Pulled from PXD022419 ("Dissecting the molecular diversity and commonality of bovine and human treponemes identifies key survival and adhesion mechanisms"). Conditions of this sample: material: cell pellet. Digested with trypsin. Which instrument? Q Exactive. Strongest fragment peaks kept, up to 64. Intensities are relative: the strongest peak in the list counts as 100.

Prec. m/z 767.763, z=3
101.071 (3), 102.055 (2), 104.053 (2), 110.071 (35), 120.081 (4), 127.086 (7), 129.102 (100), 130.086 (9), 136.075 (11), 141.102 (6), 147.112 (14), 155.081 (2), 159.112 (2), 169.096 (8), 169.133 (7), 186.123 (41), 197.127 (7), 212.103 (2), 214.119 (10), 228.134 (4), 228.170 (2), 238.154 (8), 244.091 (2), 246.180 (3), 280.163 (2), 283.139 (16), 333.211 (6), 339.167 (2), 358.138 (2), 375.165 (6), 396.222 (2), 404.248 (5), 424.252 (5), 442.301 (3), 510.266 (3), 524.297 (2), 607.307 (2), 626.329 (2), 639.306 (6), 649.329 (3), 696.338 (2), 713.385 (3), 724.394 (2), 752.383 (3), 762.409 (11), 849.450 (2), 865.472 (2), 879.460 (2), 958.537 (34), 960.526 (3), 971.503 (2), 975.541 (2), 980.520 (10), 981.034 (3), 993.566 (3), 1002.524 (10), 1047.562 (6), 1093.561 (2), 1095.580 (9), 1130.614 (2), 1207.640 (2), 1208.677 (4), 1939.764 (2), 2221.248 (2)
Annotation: y(1) +K at 147.112, y(2) +V at 246.180, y(3) +S at 333.211, y(4) +A at 404.248, y(6) +NM at 649.329, y(7) +I at 762.409, y(9) +PV at 958.537, y(10) +H at 1095.580, y(11) +L at 1208.677, b(2) +NV at 214.119, b(9) at 980.520, y(1)-H2O at 129.102, y(1)-NH3 at 130.086, y(2)-H2O at 228.170, a(2) at 186.123, internal PG-CO at 127.086, internal PG at 155.081, internal PV-CO at 169.133, internal PV at 197.127, internal LN at 228.134, internal NE at 244.091, internal PGQ at 283.139, internal PGQL at 396.222, internal PVIN at 424.252, internal PGQLN at 510.266, internal PVINMA at 626.329, internal PGQLNE at 639.306, Imm-Q at 101.071, Imm-E at 102.055, Imm-M at 104.053, Imm-H at 110.071
Top candidate: NVKPGQLNEILHPVINMASVK
Match probability: 99%
Close rivals: -
PTMs: none
Explained intensity: 76%
Cleavages seen: 11 of 20
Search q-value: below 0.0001
Neutral mass: 2300.267 Da
Residues whose order the peaks leave open: N1-V2, K3-E9, P13-V14, N16-M17